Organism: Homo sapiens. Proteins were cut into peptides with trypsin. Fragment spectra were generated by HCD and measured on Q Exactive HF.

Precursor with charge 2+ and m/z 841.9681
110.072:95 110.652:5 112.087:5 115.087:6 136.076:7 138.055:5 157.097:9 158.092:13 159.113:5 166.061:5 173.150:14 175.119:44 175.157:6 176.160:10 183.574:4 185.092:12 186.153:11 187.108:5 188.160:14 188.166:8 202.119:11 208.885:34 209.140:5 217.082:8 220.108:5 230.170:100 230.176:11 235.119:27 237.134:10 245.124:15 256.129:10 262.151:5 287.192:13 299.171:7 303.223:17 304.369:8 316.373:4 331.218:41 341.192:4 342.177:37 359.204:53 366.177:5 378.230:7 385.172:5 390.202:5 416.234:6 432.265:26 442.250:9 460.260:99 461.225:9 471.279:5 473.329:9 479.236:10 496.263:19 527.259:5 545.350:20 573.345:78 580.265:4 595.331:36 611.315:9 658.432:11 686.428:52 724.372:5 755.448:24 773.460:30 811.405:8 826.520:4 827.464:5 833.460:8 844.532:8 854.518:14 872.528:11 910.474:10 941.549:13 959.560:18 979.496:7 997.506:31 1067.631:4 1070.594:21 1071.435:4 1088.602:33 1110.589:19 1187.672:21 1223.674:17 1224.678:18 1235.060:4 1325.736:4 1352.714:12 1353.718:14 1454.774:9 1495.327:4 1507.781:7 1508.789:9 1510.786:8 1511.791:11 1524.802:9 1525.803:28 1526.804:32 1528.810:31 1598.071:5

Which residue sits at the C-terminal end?
Arginine [R].

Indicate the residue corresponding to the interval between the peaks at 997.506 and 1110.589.
That is a gap of 113.083, so it matches leucine or isoleucine (L/I) (residue mass 113.084).

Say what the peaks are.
[(110.07, "imm H"), (112.09, "imm R-NH3"), (157.10, "int. PS-CO"), (158.09, "y_1-NH3"), (159.11, "int. SV-CO"), (175.12, "y_1"), (185.09, "int. PS"), (187.11, "int. SV"), (209.14, "int. VH-CO"), (217.08, "int. SE"), (230.17, "tag ion"), (235.12, "int. HP"), (237.13, "int. VH"), (245.12, "y_2-NH3"), (262.15, "y_2"), (303.22, "a_1"), (331.22, "b_1"), (341.19, "y_3-H2O"), (342.18, "y_3-NH3"), (359.20, "y_3"), (366.18, "int. EVH"), (432.27, "a_2"), (442.25, "b_2-H2O"), (460.26, "b_2"), (479.24, "y_4-NH3"), (496.26, "y_4"), (545.35, "a_3"), (573.35, "b_3"), (595.33, "y_5"), (658.43, "a_4"), (686.43, "b_4"), (724.37, "y_6"), (755.45, "b_5-H2O"), (773.46, "b_5"), (811.41, "y_7"), (833.46, "p-NH3++"), (844.53, "a_6"), (854.52, "b_6-H2O"), (872.53, "b_6"), (910.47, "y_8"), (941.55, "b_7-H2O"), (959.56, "b_7"), (979.50, "y_9-H2O"), (997.51, "y_9"), (1070.59, "b_8-H2O"), (1088.60, "b_8"), (1110.59, "y_10"), (1187.67, "b_9"), (1223.67, "y_11"), (1224.68, "y_11 iso1"), (1352.71, "y_12"), (1353.72, "y_12 iso1")]

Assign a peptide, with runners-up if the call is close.
[TMT6plex]-TELISVSEVHPSR
ID confidence: 0.99

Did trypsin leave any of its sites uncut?
No.

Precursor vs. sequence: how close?
Theoretical m/z = 841.9674, thus error = +0.9 ppm.

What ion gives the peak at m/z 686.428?
The peak at m/z 686.428 comes from b_4, that is, the first 4 residues (TELI), charge 1+.

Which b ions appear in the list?
b1, b2, b3, b4, b5, b6, b7, b8 and b9.